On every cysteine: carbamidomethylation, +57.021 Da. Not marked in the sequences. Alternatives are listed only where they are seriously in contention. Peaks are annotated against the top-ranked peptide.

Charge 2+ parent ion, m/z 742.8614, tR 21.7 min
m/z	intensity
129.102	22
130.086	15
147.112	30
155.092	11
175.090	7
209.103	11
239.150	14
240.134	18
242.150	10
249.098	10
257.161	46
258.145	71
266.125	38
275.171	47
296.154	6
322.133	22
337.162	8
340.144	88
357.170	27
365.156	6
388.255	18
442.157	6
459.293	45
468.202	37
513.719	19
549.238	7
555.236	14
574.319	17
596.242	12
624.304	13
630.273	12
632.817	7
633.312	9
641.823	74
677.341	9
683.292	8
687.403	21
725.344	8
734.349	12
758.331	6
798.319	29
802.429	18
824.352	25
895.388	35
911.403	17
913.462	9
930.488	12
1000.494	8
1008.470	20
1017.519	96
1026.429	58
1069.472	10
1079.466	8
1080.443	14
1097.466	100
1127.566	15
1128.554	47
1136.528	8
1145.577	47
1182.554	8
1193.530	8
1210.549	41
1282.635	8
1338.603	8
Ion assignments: 147.112 -> y1 +K; 275.171 -> y2 +Q; 388.255 -> y3 +I; 459.293 -> y4 +A; 574.319 -> y5 +D; 687.403 -> y6 +L; 802.429 -> y7 +D; 930.488 -> y8 +Q; 1017.519 -> y9 +S; 1145.577 -> y10 +Q; 1282.635 -> y11 +H; 641.823 -> y11++; 677.341 -> y12++ +A; 340.144 -> b3 +MAH; 468.202 -> b4 +Q; 555.236 -> b5 +S; 683.292 -> b6 +Q; 798.319 -> b7 +D; 911.403 -> b8 +L; 1026.429 -> b9 +D; 513.719 -> b9++; 1097.466 -> b10 +A; 549.238 -> b10++; 1210.549 -> b11 +I; 1338.603 -> b12 +Q; 129.102 -> y1-H2O; 130.086 -> y1-NH3; 257.161 -> y2-H2O; 258.145 -> y2-NH3; 913.462 -> y8-NH3; 1000.494 -> y9-NH3; 1127.566 -> y10-H2O; 1128.554 -> y10-NH3; 632.817 -> y11-H2O++; 633.312 -> y11-NH3++; 322.133 -> b3-H2O; 1079.466 -> b10-H2O; 1080.443 -> b10-NH3; 1193.530 -> b11-NH3; 175.090 -> a2; 1069.472 -> a10; 1182.554 -> a11; 734.349 -> p-NH3++; 209.103 -> AH internal; 242.150 -> IQ internal; 266.125 -> HQ internal; 337.162 -> AHQ internal
Suggested sequence: MAHQSQDLDAIQK (99%)
Elemental formula: C61H101N19O22S | Theoretical neutral mass: 1483.7089 Da | Mass error: -0.5 ppm | Share of listed intensity explained: 84% | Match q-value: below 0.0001 | Protein: Chaperone protein DnaK (dnaK, A5FGL1) | Residues: 568-580 | Taxon: Flavobacterium johnsoniae

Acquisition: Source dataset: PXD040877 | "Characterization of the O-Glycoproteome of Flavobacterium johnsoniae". The sample originates from Flavobacterium johnsoniae UW101. Experimental condition: strain: UW101; extract: SDS-PAGE gel bands, trypsin digest. Cleaved with trypsin. The data come from Orbitrap Fusion Lumos.